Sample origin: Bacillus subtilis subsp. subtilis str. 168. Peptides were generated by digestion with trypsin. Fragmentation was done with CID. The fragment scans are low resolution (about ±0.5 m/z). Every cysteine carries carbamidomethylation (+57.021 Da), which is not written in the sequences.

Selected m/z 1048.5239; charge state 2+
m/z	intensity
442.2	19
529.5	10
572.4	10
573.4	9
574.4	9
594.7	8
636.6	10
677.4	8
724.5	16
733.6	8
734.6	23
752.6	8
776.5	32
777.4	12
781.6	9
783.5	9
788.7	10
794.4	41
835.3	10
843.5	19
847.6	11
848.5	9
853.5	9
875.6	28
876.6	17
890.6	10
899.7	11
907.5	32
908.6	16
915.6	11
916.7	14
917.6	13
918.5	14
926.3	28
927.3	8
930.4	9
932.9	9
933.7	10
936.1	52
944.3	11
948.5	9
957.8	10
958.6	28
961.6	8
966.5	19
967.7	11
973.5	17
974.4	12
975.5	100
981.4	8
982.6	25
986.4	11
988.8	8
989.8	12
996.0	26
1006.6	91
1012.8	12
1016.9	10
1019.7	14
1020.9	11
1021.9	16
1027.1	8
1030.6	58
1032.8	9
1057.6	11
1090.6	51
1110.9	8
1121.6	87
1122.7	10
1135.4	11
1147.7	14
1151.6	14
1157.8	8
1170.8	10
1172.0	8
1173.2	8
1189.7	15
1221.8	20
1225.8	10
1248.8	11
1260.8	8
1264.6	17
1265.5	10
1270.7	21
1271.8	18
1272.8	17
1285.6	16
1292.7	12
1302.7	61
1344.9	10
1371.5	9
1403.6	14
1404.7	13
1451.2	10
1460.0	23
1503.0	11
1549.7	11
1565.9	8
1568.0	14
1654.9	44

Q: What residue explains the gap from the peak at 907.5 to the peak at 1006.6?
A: Delta = 99.1; match: valine (V) (residue mass 99.1).

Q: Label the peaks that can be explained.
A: [(442.2, "y4+"), (529.5, "y5+"), (677.4, "b6-H2O+"), (776.5, "b7-H2O+"), (794.4, "b7+"), (907.5, "b8+"), (908.6, "b8+ M+1"), (975.5, "y9+"), (1006.6, "b9+"), (1090.6, "y10+"), (1121.6, "b10+"), (1122.7, "b10+ M+1"), (1189.7, "y11+"), (1302.7, "y12+"), (1503.0, "y14+"), (1549.7, "b14-H2O+"), (1654.9, "b15+")]

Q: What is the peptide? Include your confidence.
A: NHQDVTVIVDPADYSPVLN, very strong

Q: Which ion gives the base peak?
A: m/z 975.5 is y9+: the last 9 residues (PADYSPVLN), charge 1+.

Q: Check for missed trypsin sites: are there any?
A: No.

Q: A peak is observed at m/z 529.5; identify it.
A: m/z 529.5, ion y5+, the last 5 residues (SPVLN), charge 1+.